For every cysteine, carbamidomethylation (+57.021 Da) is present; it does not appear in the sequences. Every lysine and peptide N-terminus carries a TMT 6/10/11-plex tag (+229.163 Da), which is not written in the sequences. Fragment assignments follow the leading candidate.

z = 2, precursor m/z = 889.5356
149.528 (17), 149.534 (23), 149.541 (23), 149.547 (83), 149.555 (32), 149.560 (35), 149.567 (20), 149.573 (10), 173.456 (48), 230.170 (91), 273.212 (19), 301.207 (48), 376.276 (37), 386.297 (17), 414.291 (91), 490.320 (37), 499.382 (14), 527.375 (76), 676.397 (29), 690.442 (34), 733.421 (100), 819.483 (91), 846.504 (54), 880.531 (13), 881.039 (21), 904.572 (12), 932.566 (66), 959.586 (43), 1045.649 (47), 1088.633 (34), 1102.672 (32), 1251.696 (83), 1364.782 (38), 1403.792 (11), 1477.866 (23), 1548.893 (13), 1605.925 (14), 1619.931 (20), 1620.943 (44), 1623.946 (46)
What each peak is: 376.276 y1; 490.320 y2; 676.397 y3; 733.421 y4; 846.504 y5; 959.586 y6; 1088.633 y7; 1251.696 y8; 1364.782 y9; 1477.866 y10; 301.207 b1; 414.291 b2; 527.375 b3; 690.442 b4; 819.483 b5; 932.566 b6; 1045.649 b7; 1102.672 b8; 273.212 a1; 386.297 a2; 499.382 a3; 904.572 a6; 880.531 precursor-H2O(2+); 230.170 intact tag; 881.039 precursor-H2O(2+) 13C
Call: ALIYEIIGWNK
Assignment confidence: confident
Elemental formula: C80[13C]8H138N16[15N]2O20; Calculated monoisotopic mass: 1777.0544 Da; Precursor error: +1.3 ppm; Intensity explained: 72%; Backbone bonds with an ion: 10 of 10

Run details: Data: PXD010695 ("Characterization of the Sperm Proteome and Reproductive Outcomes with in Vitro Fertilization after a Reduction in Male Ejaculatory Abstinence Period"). Material from Homo sapiens was analysed. Sample conditions: material: sperm from semen; clinical group: normal. For digestion, trypsin was used. The fragmentation method was HCD, and the measurements were made on Orbitrap Fusion.